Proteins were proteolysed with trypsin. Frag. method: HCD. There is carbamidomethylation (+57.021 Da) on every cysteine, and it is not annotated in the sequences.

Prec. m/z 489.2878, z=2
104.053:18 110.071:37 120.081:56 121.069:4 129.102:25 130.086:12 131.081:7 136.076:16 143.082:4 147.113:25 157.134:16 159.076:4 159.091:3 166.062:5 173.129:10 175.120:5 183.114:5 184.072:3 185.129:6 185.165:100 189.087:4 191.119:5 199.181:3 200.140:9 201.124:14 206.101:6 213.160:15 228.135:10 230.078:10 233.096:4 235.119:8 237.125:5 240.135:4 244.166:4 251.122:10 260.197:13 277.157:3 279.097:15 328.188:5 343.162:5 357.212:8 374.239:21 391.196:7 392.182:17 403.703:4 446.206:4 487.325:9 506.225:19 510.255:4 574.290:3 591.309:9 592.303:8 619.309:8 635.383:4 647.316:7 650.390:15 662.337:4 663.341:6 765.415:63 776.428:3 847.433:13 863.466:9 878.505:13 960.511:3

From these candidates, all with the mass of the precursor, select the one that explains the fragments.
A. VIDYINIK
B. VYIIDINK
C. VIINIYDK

A = VIDYINIK. Matches among the b and y ions: 10 for A, 3 for B and 4 for C.

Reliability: confident
Peak identities: {"a2": 185.17, "y6": 765.42, "y1-H2O": 129.10, "y1": 147.11, "y3": 374.24, "int. DYIN": 506.23, "int. IDY": 392.18, "imm Y": 136.08, "b2": 213.16, "int. DY": 279.10, "y5": 650.39, "y7": 878.51, "y2": 260.20, "y1-NH3": 130.09, "int. IN": 228.14, "int. IN-CO": 200.14, "y4": 487.33, "y3-NH3": 357.21, "int. YIN": 391.20, "b3": 328.19, "y4++": 244.17, "int. YI": 277.16}
Apparently also in the isolation window: MFNDISIHESFK, charge 3, m/z 489.90; its peaks: y4 510.26, y5 647.32, y7 847.43, y8 960.51